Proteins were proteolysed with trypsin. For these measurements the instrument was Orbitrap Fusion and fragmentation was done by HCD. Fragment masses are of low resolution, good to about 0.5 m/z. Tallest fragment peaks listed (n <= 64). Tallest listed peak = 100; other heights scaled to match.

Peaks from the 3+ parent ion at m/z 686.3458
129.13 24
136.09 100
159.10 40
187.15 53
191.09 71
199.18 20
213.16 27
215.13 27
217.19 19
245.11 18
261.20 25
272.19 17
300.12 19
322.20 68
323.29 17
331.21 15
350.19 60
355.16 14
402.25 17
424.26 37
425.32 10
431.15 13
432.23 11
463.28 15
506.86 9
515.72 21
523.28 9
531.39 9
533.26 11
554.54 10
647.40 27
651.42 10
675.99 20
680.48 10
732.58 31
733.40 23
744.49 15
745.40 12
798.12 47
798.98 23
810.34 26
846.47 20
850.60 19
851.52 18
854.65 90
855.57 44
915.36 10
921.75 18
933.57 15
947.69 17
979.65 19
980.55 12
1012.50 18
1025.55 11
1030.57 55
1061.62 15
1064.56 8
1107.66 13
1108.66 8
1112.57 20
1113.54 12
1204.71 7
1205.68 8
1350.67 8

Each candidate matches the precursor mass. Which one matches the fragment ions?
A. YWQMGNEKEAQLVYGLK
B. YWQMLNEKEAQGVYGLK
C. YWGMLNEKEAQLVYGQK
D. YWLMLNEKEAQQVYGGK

D = YWLMLNEKEAQQVYGGK.

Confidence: firm, 99%
Fragment matches: y3 +GGK at 261.20; y4 +Y at 424.26; y5 +V at 523.28; y6 +Q at 651.42; y8 +AQ at 850.60; y9 +E at 979.65; y10 +K at 1107.66; y10(2+) at 554.54; y12 +NE at 1350.67; y12(2+) at 675.99; y13(2+) +L at 732.58; y14(2+) +M at 798.12; y15(2+) +L at 854.65; y16(2+) +W at 947.69; b2 +YW at 350.19; b3 +L at 463.28; y1-H2O at 129.13; y2-NH3 at 187.15; a2 at 322.20; prec-H2O(3+) at 680.48; immonium Y at 136.09; immonium W at 159.10; y4 M+1 at 425.32; y9 M+1 at 980.55; y10 M+1 at 1108.66